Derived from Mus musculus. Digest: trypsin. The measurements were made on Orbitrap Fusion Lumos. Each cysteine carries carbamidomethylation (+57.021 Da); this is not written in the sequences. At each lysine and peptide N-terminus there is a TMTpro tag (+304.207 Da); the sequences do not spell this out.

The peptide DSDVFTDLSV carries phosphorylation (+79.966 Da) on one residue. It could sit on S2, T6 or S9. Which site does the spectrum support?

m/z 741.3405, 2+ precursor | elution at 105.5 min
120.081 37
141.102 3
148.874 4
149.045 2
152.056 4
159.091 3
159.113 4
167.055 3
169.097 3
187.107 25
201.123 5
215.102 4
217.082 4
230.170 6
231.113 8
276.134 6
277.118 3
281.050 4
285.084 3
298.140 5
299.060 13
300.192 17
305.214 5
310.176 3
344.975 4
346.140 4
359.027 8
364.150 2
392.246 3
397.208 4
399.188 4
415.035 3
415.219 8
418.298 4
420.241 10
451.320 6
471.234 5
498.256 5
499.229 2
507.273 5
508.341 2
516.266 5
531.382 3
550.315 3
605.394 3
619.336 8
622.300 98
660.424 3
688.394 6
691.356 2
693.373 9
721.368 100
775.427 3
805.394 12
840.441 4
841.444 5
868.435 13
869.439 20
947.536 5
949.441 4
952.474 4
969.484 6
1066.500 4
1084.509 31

The modification sits at S9, so the peptide is DSDVFTDLS(ph)V. The signal assigned to y2+ at 285.084, b6+ at 969.484 and b7+ at 1084.509 is compatible with S9 and not with T6. Judged by b3+ at 622.300, b4+ at 721.368 and b7+ at 1084.509, the fit is to S9 and not to S2.

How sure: almost certain, 99%
What each peak is: b4+ 721.37, b3+ 622.30, immonium F 120.08, b7+ 1084.51, y2-H3PO4+ 187.11, y3-H3PO4+ 300.19, b5+ 868.44, b1+ 420.24, a4+ 693.37, y4-H3PO4+ 415.22, b6+ 969.48, tag ion 305.21, y5-H3PO4+ 516.27, b2+ 507.27, int(FTD-H2O) 346.14, int(TD) 217.08, a5+ 840.44, int(DV) 215.10, b7-H2O+ 1066.50, a1+ 392.25, y2+ 285.08, int(FTD) 364.15